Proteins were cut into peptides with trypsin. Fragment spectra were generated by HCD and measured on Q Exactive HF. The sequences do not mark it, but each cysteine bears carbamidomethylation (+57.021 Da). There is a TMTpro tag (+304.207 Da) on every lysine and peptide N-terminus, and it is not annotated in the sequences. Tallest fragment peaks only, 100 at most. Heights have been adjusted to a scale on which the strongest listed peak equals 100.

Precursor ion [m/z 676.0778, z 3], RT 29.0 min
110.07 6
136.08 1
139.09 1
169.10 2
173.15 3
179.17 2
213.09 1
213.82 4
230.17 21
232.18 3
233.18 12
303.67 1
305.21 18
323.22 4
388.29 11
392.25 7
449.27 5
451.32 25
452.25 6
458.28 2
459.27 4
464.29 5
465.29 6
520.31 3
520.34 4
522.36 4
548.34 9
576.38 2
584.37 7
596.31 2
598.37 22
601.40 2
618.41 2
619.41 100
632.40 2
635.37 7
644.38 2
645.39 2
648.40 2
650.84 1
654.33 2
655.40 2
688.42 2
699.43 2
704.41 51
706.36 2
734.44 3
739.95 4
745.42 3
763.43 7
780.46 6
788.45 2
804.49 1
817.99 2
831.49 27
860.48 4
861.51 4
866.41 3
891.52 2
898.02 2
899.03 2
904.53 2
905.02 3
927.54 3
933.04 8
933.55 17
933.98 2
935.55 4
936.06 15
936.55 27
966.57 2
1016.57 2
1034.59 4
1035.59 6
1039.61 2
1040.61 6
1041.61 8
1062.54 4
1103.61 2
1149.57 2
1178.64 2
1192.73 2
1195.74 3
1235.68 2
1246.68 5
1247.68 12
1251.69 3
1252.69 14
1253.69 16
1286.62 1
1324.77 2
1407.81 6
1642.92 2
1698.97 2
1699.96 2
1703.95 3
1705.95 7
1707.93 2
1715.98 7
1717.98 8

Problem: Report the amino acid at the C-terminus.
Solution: K = lysine.

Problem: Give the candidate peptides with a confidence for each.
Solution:
#1 SGVSQKPDPAK	very high, 99%

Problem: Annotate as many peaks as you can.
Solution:
mz,ion
169.10,internal PA
213.09,internal PD
305.21,intact tag
392.25,b(1)
449.27,b(2)
451.32,y(1)
520.34,a(3)
522.36,y(2)
548.34,b(3)
598.37,b(6)(2+)
601.40,y(3)-H2O
619.41,y(3)
632.40,y(6)(2+)
635.37,b(4)
645.39,internal KPD
648.40,internal SQK
704.41,b(8)(2+)
734.44,y(4)
739.95,y(8)(2+)
745.42,b(5)-H2O
763.43,b(5)
788.45,b(10)(2+)
817.99,y(10)(2+)
831.49,y(5)
1195.74,b(6)
1407.81,b(8)

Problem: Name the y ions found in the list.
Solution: y1, y2, y3, y4, y5, y6, y8 and y10.

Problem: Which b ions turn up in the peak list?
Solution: b1, b2, b3, b4, b5, b6, b8 and b10.

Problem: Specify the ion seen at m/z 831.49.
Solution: The signal at m/z 831.49 corresponds to y(5), namely the last 5 residues (PDPAK), charge 1+.

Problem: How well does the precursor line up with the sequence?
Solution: Using the theoretical m/z of 676.0753, one obtains an error of +3.7 ppm.